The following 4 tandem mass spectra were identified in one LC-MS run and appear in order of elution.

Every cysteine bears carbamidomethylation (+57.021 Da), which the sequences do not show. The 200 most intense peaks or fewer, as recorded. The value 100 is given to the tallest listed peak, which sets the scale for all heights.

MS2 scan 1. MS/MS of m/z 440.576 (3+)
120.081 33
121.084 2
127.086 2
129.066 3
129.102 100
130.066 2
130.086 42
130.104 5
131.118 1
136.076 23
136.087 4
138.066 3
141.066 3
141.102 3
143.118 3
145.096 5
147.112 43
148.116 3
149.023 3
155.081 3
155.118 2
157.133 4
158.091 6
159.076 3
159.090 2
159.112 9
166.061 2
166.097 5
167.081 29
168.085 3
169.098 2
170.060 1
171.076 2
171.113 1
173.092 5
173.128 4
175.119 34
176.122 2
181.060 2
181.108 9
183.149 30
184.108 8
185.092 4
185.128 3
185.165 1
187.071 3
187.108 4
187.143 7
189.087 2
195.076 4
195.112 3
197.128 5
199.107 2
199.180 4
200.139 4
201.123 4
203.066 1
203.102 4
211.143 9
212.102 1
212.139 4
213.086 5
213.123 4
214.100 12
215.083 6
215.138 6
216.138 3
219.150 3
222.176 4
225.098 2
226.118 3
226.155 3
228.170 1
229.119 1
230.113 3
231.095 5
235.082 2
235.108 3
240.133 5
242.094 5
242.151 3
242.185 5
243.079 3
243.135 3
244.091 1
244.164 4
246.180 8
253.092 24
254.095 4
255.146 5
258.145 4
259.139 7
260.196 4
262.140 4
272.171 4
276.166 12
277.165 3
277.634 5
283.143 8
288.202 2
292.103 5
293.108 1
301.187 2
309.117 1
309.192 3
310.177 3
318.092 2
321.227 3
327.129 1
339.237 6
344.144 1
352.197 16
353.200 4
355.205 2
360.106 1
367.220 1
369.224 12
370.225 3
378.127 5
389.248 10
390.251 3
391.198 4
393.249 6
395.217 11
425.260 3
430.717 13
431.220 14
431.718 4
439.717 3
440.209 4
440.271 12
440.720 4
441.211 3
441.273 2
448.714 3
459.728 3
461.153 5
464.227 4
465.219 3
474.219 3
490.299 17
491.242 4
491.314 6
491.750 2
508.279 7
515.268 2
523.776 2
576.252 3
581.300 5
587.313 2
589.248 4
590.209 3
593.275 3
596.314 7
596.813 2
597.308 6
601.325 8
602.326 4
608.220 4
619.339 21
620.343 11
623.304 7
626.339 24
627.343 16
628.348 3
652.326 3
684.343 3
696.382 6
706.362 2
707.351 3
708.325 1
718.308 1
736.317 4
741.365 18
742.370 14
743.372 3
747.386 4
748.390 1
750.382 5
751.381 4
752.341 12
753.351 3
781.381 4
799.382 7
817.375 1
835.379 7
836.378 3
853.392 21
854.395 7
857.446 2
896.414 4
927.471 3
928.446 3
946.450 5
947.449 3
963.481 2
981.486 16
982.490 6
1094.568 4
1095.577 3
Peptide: KPLKTEDDFVK [99%]
Formula: C60H98N14O19
Share of listed intensity explained: 31%
Species: Mus musculus
Order not shown by the fragments: none
Ion assignments: 120.081: Imm-F, 121.084: Imm-F isotope, 129.102: y1-H2O, 130.086: y1-NH3, 130.104: y1-H2O isotope, 147.112: y1, 148.116: y1 isotope, 197.128: y3++, 226.155: b2, 228.170: y2-H2O, 246.180: y2, 321.227: b3-H2O, 339.237: b3, 360.106: internal-EDD, 378.127: internal-DDF, 393.249: y3, 461.153: internal-TEDD, 474.219: internal-KTED, 491.242: y8++, 508.279: y4, 587.313: b10++, 596.314: y10++, 596.813: y10++ isotope, 623.304: y5, 752.341: y6, 753.351: y6 isotope, 835.379: y7-H2O, 836.378: y7-H2O isotope, 853.392: y7, 854.395: y7 isotope, 927.471: b8, 963.481: y8-H2O, 981.486: y8, 982.490: y8 isotope, 1094.568: y9, 1095.577: y9 isotope

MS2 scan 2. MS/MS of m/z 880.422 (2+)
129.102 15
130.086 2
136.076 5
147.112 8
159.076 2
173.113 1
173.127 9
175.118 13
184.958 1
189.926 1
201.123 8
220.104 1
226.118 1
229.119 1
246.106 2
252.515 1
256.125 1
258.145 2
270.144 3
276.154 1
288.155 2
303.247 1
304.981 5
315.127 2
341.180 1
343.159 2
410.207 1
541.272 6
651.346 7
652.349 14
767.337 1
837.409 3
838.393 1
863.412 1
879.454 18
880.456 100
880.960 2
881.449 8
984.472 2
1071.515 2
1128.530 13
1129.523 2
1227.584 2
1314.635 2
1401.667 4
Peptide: SISASSVGSSLQDHQEK [99%]
Formula: C71H118N22O30
Share of listed intensity explained: 32%
Species: Mus musculus
Order not shown by the fragments: S1-I2, L11-D13, H14-Q15
Ion assignments: 129.102: y1-H2O, 130.086: y1-NH3, 147.112: y1, 159.076: internal-SA, 173.127: a2, 201.123: b2, 246.106: internal-SAS, 258.145: y2-H2O, 270.144: b3-H2O, 276.154: y2, 288.155: b3, 341.180: b4-H2O, 541.272: y4, 767.337: y6-NH3, 863.412: b10, 984.472: y8, 1071.515: y9, 1128.530: y10, 1227.584: y11, 1314.635: y12, 1401.667: y13

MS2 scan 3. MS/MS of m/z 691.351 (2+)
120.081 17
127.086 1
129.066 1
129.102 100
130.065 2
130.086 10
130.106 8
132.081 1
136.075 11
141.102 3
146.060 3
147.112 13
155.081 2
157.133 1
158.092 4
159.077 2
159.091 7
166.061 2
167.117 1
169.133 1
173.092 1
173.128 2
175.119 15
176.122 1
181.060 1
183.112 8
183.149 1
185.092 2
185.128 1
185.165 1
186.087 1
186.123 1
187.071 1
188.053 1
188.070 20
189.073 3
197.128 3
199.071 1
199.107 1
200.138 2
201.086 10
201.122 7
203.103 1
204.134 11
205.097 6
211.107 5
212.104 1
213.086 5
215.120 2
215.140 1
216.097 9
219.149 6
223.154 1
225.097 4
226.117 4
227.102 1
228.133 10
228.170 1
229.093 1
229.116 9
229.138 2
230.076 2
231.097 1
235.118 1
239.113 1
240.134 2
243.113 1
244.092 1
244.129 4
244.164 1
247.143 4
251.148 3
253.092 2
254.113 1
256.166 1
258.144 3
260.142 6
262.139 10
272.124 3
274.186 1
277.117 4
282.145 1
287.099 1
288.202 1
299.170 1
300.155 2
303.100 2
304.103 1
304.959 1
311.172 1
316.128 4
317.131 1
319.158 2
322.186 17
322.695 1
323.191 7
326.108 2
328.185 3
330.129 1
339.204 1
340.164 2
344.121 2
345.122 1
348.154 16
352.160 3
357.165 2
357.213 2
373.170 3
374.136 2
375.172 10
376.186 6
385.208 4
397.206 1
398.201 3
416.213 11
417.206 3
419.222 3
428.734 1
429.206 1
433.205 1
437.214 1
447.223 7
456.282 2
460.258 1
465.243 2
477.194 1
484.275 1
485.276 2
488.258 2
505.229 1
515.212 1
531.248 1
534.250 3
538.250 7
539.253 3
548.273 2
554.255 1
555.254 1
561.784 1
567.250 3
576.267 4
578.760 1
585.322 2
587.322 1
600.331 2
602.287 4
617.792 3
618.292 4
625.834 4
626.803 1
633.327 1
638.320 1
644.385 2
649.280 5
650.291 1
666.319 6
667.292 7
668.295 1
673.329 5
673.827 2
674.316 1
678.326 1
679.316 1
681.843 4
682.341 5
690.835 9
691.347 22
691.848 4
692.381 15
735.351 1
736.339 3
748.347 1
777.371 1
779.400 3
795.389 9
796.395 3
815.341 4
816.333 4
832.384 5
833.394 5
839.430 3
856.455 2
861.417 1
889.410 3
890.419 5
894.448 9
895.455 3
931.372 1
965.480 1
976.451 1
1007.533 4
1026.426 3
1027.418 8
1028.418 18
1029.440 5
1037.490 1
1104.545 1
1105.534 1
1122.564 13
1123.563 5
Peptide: MKDIVKEFEDK [99%]
Formula: C61H100N14O20S
Share of listed intensity explained: 34%
Species: Mus musculus
Order not shown by the fragments: F8-E9
Ion assignments: 120.081: Imm-F, 129.102: y1-H2O, 130.086: y1-NH3, 130.106: y1-H2O isotope, 147.112: y1, 243.113: b2-NH3, 244.129: y2-H2O, 260.142: b2, 262.139: y2, 328.185: internal-DIV, 357.213: internal-KDI, 373.170: y3-H2O, 375.172: b3, 398.201: y6++, 456.282: internal-KDIV, 460.258: a4, 488.258: b4, 538.250: y4, 539.253: y4 isotope, 561.784: y9++, 587.322: b5, 625.834: y10++, 649.280: y5-H2O, 667.292: y5, 668.295: y5 isotope, 682.341: precursor-H2O++, 777.371: y6-H2O, 795.389: y6, 796.395: y6 isotope, 894.448: y7, 895.455: y7 isotope, 1007.533: y8, 1104.545: y9-H2O, 1105.534: y9-NH3, 1122.564: y9, 1123.563: y9 isotope

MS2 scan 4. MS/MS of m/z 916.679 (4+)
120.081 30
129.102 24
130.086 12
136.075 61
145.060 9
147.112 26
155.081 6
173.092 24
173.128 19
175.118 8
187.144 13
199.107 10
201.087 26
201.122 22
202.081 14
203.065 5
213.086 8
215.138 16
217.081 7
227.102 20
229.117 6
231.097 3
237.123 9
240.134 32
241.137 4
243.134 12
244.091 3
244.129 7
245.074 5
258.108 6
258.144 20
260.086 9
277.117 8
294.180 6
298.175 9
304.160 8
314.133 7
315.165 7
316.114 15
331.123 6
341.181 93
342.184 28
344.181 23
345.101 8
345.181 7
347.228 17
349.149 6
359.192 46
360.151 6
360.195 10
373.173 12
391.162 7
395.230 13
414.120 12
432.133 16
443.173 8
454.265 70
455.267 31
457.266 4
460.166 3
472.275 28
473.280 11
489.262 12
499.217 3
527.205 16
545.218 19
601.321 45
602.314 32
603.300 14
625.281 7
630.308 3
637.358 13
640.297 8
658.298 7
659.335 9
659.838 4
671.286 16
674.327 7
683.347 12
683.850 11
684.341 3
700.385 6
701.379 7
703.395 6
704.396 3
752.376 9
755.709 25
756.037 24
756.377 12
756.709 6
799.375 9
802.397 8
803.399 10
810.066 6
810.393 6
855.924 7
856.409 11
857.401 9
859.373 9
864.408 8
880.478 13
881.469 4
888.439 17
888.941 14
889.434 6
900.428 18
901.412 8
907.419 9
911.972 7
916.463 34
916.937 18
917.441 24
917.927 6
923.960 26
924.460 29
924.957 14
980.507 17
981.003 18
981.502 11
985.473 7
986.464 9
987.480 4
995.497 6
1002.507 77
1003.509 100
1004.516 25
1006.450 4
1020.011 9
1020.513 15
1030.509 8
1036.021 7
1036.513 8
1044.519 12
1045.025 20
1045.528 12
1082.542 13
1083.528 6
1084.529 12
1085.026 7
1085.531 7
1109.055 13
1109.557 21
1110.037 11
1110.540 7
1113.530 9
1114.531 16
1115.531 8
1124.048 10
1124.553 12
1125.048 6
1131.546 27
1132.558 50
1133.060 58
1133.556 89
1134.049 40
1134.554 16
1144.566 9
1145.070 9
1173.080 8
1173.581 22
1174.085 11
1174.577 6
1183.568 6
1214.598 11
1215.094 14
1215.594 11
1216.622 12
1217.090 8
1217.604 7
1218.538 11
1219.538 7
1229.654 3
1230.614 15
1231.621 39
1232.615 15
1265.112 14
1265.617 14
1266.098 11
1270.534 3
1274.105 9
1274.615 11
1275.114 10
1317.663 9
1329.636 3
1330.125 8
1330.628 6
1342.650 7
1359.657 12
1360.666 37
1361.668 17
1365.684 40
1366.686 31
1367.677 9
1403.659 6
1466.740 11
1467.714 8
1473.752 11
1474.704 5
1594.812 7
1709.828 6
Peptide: LSGDGDISNFETYPESELDKTPSVSDKDLETFK [99%]
Formula: C159H243N37O62
Share of listed intensity explained: 29%
Species: Mus musculus
Order not shown by the fragments: L1-S2, G5-D6, S8-N9, S16-E17, P22-V24, L29-E30
Ion assignments: 120.081: Imm-F, 129.102: y1-H2O, 130.086: y1-NH3, 136.075: Imm-Y, 147.112: y1, 173.128: a2, 201.122: b2, 240.134: b3-H2O, 241.137: b3-H2O isotope, 258.144: b3, 260.086: internal-SGD, 294.180: y2, 314.133: internal-PES, 315.165: internal-ISN, 344.181: internal-LET, 345.101: internal-GDGD, 345.181: internal-LET isotope, 349.149: internal-SNF, 373.173: b4, 391.162: internal-NFE, 395.230: y3, 443.173: internal-PESE, 527.205: b6-H2O, 545.218: b6, 630.308: a7, 637.358: y5, 640.297: b7-H2O, 658.298: b7, 671.286: internal-PESELD, 683.347: y12++, 683.850: y12++ isotope, 752.376: y6, 755.709: y20+++, 756.037: y20+++ isotope, 756.377: y20+++ 2nd isotope, 756.709: y20+++ 3rd isotope, 810.066: y21+++, 859.373: b9, 880.478: y7, 911.972: y16++, 995.497: y8, 1006.450: b10, 1020.011: y18++, 1020.513: y18++ isotope, 1082.542: y9, 1084.529: y19++, 1085.026: y19++ isotope, 1085.531: y19++ 2nd isotope, 1124.048: y20-H2O++, 1124.553: y20-H2O++ isotope, 1125.048: y20-H2O++ 2nd isotope, 1214.598: y21++, 1215.094: y21++ isotope, 1215.594: y21++ 2nd isotope, 1218.538: b12-H2O, 1219.538: b12-H2O isotope, 1265.112: y22++, 1265.617: y22++ isotope, 1329.636: y23++, 1365.684: y12, 1366.686: y12 isotope, 1466.740: y13, 1594.812: y14, 1709.828: y15

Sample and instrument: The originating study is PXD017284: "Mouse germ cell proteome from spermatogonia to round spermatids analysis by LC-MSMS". The origin of the sample is Mus musculus. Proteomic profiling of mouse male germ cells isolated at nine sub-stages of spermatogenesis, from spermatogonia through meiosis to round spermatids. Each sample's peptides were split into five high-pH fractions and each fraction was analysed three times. The sample: material: male germ cells; fraction: fraction 1. Enzyme used for proteolysis: trypsin. These are HCD spectra acquired on Q Exactive HF.